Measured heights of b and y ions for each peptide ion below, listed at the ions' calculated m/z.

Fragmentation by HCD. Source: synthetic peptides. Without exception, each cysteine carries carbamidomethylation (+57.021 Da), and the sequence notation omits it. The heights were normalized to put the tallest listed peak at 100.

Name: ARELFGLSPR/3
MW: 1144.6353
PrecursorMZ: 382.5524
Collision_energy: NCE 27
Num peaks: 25
136.5895 2 y2^2
175.1190 16 y1
179.0977 1 b3^2
180.1055 4 y3^2
228.1455 4 b2
235.6397 1 b4^2
236.6475 3 y4^2
265.1583 1 y5^2
272.1717 30 y2
309.1739 1 b5^2
337.6847 2 b6^2
338.6925 2 y6^2
357.1881 26 b3
359.2037 90 y3
394.2267 1 b7^2
437.7427 1 b8^2
470.2722 76 b4
472.2878 26 y4
529.3093 100 y5
537.8063 1 y9^2
617.3406 15 b5
674.3621 52 b6
676.3777 10 y6
787.4461 4 b7
789.4617 1 y7

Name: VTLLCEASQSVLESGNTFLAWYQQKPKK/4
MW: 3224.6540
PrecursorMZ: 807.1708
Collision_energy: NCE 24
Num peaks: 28
147.1128 4 y1
201.1234 15 b2
314.2074 7 b3
372.2605 7 y3
427.2915 11 b4
587.3221 10 b5
642.3354 30 y16^3
680.0301 20 y17^3
716.3647 14 b6
718.9061 3 y11^2
787.4019 20 b7
826.4514 6 y13^2
854.9621 38 y14^2
874.4339 7 b8
898.4781 66 y15^2
919.5359 3 y7
933.7972 4 y24^3
962.9995 91 y16^2
971.4919 5 y25^3
1002.4924 10 b9
1009.1866 4 y26^3
1019.5414 100 y17^2
1069.0757 12 y18^2
1089.5245 13 b10
1112.5917 21 y19^2
1176.6210 4 y20^2
1176.6523 4 y9
1188.5929 5 b11

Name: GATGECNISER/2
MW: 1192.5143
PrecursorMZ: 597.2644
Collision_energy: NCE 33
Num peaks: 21
129.0659 14 b2
175.1190 24 y1
230.1135 20 b3
287.1350 5 b4
304.1616 14 y2
389.6793 13 y6^2
391.1936 100 y3
416.1776 4 b5
482.7113 5 y8^2
504.2776 25 y4
533.2351 30 y9^2
568.7537 1 y10^2
576.2083 1 b6
618.3206 43 y5
690.2512 1 b7
778.3512 94 y6
803.3352 1 b8
890.3672 2 b9
907.3938 30 y7
964.4153 73 y8
1065.4629 17 y9